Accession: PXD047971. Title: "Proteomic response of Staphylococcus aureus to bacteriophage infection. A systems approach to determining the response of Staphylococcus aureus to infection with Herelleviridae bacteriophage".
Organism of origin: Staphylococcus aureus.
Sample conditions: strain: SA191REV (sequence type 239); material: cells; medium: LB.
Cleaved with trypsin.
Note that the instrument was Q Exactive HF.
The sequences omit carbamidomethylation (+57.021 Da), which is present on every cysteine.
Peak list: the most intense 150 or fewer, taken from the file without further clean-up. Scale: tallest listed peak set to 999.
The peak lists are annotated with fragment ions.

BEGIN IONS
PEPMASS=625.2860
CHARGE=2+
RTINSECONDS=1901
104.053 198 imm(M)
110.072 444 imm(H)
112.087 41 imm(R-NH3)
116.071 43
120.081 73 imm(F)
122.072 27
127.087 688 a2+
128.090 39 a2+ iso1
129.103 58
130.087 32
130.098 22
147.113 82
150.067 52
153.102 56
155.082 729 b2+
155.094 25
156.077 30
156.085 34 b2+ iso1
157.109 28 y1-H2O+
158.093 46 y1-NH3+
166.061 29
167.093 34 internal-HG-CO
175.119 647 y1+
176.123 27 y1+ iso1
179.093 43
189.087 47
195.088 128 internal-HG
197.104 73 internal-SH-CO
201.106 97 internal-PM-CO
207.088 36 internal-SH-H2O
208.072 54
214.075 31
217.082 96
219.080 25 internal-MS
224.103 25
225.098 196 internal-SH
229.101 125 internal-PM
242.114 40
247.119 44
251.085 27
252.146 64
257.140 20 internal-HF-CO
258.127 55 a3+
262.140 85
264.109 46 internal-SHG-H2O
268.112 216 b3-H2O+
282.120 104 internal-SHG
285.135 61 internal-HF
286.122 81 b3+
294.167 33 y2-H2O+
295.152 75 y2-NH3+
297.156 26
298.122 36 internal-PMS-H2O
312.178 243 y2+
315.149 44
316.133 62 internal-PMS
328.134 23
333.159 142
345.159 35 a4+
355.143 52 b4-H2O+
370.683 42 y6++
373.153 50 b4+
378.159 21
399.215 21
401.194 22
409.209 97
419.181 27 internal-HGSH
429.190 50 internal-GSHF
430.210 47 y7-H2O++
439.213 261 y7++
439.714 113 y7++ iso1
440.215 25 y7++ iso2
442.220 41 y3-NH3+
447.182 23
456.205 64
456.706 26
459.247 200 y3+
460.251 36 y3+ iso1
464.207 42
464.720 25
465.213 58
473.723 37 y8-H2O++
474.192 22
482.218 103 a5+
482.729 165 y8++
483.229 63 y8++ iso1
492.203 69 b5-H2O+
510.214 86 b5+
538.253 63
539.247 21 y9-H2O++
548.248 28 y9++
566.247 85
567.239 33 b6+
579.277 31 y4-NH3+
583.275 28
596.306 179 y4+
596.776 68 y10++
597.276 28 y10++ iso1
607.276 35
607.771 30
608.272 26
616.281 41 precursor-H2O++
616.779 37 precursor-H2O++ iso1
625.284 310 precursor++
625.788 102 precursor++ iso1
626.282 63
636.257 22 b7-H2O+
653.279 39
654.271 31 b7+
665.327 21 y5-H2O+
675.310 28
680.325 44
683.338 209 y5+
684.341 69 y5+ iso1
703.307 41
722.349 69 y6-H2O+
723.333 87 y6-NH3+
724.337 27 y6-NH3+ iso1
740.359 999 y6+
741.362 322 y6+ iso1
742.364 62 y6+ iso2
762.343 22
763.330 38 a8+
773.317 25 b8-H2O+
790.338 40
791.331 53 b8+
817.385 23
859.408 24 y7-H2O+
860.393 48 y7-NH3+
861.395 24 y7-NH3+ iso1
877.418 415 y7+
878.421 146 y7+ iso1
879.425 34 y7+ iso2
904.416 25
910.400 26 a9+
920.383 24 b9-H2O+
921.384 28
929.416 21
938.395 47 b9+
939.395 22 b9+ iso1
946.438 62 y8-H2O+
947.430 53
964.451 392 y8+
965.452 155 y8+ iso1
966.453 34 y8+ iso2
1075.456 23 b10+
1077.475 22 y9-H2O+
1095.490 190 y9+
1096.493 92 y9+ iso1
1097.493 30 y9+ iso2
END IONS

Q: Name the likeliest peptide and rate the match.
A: {"GPMSHGSHFHR": "99%"}

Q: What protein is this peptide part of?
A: Large ribosomal subunit protein uL3 (rplC, P60448), residues 139 to 149.

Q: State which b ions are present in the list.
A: b2, b3, b4, b5, b6, b7, b8, b9 and b10.

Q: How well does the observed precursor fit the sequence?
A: Calc. m/z 625.2858, error +0.3 ppm.

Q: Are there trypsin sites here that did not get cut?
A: None.